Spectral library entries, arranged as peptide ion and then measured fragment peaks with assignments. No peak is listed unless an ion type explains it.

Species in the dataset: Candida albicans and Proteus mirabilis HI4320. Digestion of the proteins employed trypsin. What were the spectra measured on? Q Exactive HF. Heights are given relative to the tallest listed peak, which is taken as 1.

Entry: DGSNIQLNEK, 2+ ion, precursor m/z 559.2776
129.1024 <0.98> [y1-H2O]
130.0865 <0.75> [y1-NH3]
145.0608 <0.59> [a2]
147.1129 <0.92> [y1]
173.0557 <0.97> [b2]
200.1393 <0.28> [NI-CO internal]
202.0822 <0.36> [SN internal]
216.0978 <0.15> [NE-CO internal]
228.1343 <0.41> [NI internal]
232.0932 <0.17> [a3]
242.0774 <0.53> [b3-H2O]
242.1500 <0.44> [IQ internal]
244.0925 <0.28> [NE internal]
258.1439 <0.70> [y2-H2O]
259.1034 <0.14> [GSN internal]
260.0874 <0.21> [b3]
276.1549 <0.31> [y2]
356.1182 <0.29> [b4-H2O]
356.1931 <0.16> [NIQ internal]
373.1719 <0.41> [y3-NH3]
390.1978 <1.00> [y3]
469.2024 <0.17> [b5-H2O]
486.2602 <0.16> [y4-NH3]
503.2814 <0.87> [y4]
613.3324 <0.29> [y5-H2O]
614.3149 <0.64> [y5-NH3]
631.3385 <0.42> [y5]
858.4675 <0.15> [y7]
Estimated confidence: 99%

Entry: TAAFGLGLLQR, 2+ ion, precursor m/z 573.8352
120.0810 <0.87> [immonium F]
145.0973 <0.80> [a2]
173.0919 <1.00> [b2]
175.1183 <0.62> [y1]
191.1180 <0.17> [AF-CO internal]
219.1137 <0.14> [AF internal]
226.1193 <0.15> [b3-H2O]
244.1290 <0.37> [b3]
586.3658 <0.62> [y5]
699.4443 <0.13> [y6]
756.4737 <0.71> [y7]
903.5345 <0.24> [y8]
974.5831 <0.16> [y9]
Estimated confidence: 99%

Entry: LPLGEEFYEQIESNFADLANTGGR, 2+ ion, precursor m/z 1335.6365
120.0808 <0.18> [immonium F]
136.0759 <0.14> [immonium Y]
175.1181 <0.18> [y1]
183.1490 <0.65> [a2]
187.0716 <0.13> [GE internal]
211.1438 <0.61> [b2]
268.1656 <0.26> [PLG internal]
277.1183 <0.08> [EF internal]
289.1610 <0.20> [y3]
300.1561 <0.12> [LGE internal]
316.1125 <0.17> [GEE internal]
324.2284 <0.11> [b3]
381.2513 <0.15> [b4]
390.2089 <0.24> [y4]
397.2083 <0.52> [PLGE internal]
421.1701 <0.08> [YEQ internal]
482.2962 <0.14> [a5]
504.2527 <0.27> [y5]
510.2931 <0.15> [b5]
526.2520 <0.43> [PLGEE internal]
575.2903 <0.36> [y6]
611.3423 <0.09> [a6]
639.3307 <0.22> [b6]
673.3191 <0.24> [PLGEEF internal]
688.3727 <1.00> [y7]
758.4041 <0.17> [a7]
786.3888 <0.13> [b7]
803.3984 <0.24> [y8]
874.4393 <0.23> [y9]
1021.5132 <0.17> [y10]
1135.5463 <0.12> [y11]
1222.5867 <0.29> [y12]
1351.6217 <0.41> [y13]
1464.7083 <0.22> [y14]
1465.7123 <0.28> [y14 isotope]
1575.7640 <0.16> [y15-NH3]
1592.7469 <0.11> [y15]
1721.8123 <0.14> [y16]
1722.8154 <0.23> [y16 isotope]
1884.8617 <0.09> [y17]
Estimated confidence: 99%